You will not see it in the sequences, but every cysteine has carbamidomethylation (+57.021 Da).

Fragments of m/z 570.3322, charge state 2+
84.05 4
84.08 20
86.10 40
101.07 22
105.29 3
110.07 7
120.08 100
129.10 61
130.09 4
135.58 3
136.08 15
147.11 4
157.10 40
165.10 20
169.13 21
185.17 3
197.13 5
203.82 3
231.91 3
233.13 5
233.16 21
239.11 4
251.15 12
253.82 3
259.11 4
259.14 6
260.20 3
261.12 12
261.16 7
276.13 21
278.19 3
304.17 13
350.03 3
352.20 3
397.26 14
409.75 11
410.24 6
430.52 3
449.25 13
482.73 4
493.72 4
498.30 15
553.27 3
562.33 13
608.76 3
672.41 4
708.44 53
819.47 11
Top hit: [+43.0058]-LFQPLTHLK
Certainty: 99%
Theoretical neutral mass: 1138.6499 Da
Cleavages seen: 7 of 8
Protein's organism: Homo sapiens
Marked peaks: 147.11 y1 +K; 260.20 y2 +L; 397.26 y3 +H; 498.30 y4 +T; 708.44 y6 +PL; 157.10 b1 +[+43.0058]-L; 304.17 b2 +F; 130.09 y1-NH3; 819.47 y7-NH3; 409.75 y7-H2O++; 410.24 y7-NH3++; 129.10 a1; 239.11 internal TH; 251.15 internal HL; 276.13 internal FQ; 352.20 internal LTH; 449.25 internal PLTH; 562.33 internal PLTHL; 84.05 imm Q-NH3; 84.08 imm K-NH3; 86.10 imm L/I; 101.07 imm Q; 110.07 imm H; 120.08 imm F

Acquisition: The sample analysed here came from Homo sapiens. Sample conditions: material: lung tissue; clinical group: adjacent non-tumor lung; method: label-free LC-MS/MS, Q Exactive, basic reversed-phase fractionation; fraction: bRPLC fraction 02. Proteolysis was carried out with trypsin. Precursor fragmentation: HCD.